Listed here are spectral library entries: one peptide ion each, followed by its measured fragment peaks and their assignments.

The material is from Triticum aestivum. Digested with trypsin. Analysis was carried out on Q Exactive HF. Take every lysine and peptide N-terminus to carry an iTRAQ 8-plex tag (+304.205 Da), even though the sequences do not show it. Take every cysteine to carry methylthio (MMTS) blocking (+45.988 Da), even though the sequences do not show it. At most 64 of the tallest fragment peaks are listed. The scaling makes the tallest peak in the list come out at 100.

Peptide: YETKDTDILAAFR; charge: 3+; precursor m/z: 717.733
(201.184 100)
(690.428 99) <y6>
(923.994 98)
(203.183 72)
(175.118 70) <y1>
(219.194 52)
(145.100 49)
(468.272 44) <b1>
(906.503 42) <y8>
(731.377 41) <b7++>
(145.109 40)
(1021.522 35) <y9>
(1005.043 34)
(209.709 33)
(163.110 33)
(136.075 32) <Imm-Y>
(147.109 32)
(143.100 32)
(221.193 30)
(141.093 29)
(577.343 28) <y5>
(623.342 26) <b5++>
(110.071 26)
(464.260 26) <y4>
(597.312 25) <b2>
(1003.533 25) <y9-H2O>
(805.456 24) <y7>
(143.108 22)
(393.223 22) <y3>
(842.458 21) <y12++>
(1543.756 21)
(966.993 21)
(305.210 19) <whole tag>
(209.696 19)
(996.030 19)
(451.314 19)
(1542.769 19)
(440.276 18) <a1>
(787.924 18) <b8++>
(158.092 18) <y1-NH3>
(376.196 18) <y3-NH3>
(161.110 17)
(112.087 17) <Imm-R-NH3>
(995.030 17)
(159.103 17)
(1004.047 16)
(844.969 15)
(719.367 15)
(305.159 15) <y2-NH3>
(712.393 14)
(499.333 14)
(966.013 13)
(1046.200 12)
(915.498 12) <b11++>
(1454.752 12)
(778.440 11)
(1544.794 11)
(162.094 11)
(989.525 10)
(130.064 10)
(968.462 10)
(569.994 10)
(893.912 10)
(188.110 10)
Confidence in the match: confident

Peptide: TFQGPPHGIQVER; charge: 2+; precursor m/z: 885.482
(1465.746 100)
(1089.575 97) <y10>
(1032.550 83) <y9>
(175.119 77) <y1>
(388.248 64)
(681.381 62) <b3>
(1364.700 60) <y12>
(876.971 56) <prec-NH3++>
(406.256 48) <b1>
(553.323 43) <b2>
(201.184 43)
(701.393 42) <y6>
(1217.628 38) <y11>
(738.405 36) <b4>
(1256.693 32)
(935.494 31) <y8>
(570.347 25)
(473.744 23)
(203.183 23)
(531.746 21)
(1526.792 21)
(262.454 21)
(1783.821 21)
(531.356 21)
(1302.773 21)
(215.093 20)
(396.833 20)
(147.109 20)
(362.230 20)
(145.109 20)
(165.457 18)
(145.100 17)
Confidence in the match: confident